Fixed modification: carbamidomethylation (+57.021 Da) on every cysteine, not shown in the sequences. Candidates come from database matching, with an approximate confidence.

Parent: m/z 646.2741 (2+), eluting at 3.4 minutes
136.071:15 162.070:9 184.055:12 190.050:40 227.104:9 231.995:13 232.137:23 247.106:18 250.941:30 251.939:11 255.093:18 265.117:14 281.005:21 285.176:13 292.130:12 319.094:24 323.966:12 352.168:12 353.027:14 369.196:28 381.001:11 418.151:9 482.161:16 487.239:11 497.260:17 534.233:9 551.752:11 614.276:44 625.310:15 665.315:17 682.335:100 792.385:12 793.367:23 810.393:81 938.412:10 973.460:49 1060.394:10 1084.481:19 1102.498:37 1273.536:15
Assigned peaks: 232.137 y2, 369.196 y3, 497.260 y4, 625.310 y5, 682.335 y6, 810.393 y7, 973.460 y8, 487.239 y8^2, 1102.498 y9, 551.752 y9^2, 190.050 b1, 319.094 b2, 482.161 b3, 1060.394 b8, 352.168 y3-NH3, 665.315 y6-NH3, 793.367 y7-NH3, 1084.481 y9-H2O, 614.276 precursor-CH4SO^2, 292.130 internal-YQ
Putative IDs:
- (ac)-M(ox)EYQGQQHGR (0.90)
Modifications: acetylation on the N-terminus and oxidation on M1 | Chemical formula: C52H78N18O19S | Mass error: -5.8 ppm | Bonds covered: 8 of 9 | Measured neutral mass: 1290.534 Da

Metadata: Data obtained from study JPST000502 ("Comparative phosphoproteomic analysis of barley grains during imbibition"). Embryos from imbibed half-grains were extracted in 8 M urea, digested with Lys-C and trypsin, and SDB-XC desalted. Phosphopeptides were enriched by HAMMOC titania tips and analysed by LC-MS/MS on a TripleTOF 5600. The sample: organism: Hordeum vulgare; strain: Golden Promise; material: embryo; extract: phosphopeptide enrichment (HAMMOC, titania). Protease: trypsin. MS/MS acquired on TripleTOF 5600.